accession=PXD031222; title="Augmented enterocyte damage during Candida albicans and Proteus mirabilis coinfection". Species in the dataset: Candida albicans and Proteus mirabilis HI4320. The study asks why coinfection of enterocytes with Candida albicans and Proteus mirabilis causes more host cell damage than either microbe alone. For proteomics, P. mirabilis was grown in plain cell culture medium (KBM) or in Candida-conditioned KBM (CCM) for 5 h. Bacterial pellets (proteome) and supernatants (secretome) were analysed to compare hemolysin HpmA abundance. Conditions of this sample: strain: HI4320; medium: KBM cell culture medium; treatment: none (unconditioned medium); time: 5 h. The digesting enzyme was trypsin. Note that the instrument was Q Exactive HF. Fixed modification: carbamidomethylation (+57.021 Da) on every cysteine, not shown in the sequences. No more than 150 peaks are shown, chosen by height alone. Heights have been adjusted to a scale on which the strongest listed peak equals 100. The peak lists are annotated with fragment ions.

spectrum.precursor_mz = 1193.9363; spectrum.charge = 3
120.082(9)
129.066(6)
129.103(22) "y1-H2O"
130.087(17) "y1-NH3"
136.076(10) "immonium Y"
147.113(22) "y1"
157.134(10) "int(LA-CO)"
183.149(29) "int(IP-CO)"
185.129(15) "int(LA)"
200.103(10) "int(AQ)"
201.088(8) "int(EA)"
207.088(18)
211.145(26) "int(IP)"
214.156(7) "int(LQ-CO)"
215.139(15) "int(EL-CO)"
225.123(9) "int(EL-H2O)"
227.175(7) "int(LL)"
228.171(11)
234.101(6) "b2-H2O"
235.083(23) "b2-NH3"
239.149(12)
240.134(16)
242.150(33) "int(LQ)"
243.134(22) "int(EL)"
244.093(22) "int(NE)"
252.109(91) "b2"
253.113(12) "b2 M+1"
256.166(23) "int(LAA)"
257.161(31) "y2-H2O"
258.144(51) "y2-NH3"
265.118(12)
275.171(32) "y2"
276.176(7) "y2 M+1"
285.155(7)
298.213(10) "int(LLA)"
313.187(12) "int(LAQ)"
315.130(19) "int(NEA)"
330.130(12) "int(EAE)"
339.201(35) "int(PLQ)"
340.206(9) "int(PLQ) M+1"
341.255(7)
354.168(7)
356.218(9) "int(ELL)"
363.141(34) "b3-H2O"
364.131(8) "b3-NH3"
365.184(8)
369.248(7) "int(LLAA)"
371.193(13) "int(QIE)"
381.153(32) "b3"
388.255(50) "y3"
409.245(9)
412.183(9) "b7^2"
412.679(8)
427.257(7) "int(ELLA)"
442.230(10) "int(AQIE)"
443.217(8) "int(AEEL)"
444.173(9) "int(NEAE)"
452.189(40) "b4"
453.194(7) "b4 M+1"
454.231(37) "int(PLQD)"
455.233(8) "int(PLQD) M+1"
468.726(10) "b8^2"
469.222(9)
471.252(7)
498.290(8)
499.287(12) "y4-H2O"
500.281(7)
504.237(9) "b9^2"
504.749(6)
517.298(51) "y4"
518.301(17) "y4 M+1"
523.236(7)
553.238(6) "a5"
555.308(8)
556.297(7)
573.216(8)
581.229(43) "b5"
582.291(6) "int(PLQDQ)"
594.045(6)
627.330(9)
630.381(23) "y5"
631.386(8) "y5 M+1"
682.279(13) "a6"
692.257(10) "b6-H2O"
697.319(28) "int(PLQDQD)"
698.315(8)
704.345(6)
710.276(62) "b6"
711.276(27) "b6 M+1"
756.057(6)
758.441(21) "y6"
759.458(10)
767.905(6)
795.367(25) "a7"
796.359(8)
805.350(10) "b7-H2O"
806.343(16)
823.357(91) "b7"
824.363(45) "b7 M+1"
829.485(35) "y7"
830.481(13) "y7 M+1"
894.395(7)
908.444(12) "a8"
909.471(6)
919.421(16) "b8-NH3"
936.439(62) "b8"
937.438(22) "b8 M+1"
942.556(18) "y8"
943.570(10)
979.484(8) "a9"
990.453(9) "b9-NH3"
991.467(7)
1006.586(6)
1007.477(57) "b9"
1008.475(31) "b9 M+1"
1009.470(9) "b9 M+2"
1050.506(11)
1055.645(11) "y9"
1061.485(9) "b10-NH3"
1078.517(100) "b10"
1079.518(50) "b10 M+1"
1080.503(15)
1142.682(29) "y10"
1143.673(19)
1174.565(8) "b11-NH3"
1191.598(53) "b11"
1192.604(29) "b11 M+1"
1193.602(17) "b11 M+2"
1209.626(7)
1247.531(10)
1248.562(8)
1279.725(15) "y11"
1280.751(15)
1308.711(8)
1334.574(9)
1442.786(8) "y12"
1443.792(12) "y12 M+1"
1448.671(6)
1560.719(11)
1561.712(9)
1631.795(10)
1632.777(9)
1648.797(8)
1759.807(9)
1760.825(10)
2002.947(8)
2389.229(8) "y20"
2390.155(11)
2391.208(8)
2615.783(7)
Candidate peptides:
- HNEAEELLAAIPLQDQDSYYHSLLAQIELQK (confidence 99%)
Modified residues: none; Elemental formula: C159H247N41O53; Matched intensity: 80%; Bonds covered: 22 of 30; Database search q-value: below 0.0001; Taxon: Proteus mirabilis; Measured neutral mass: 3578.787 Da; Stretches of unproven order: H1-N2, P12-Y19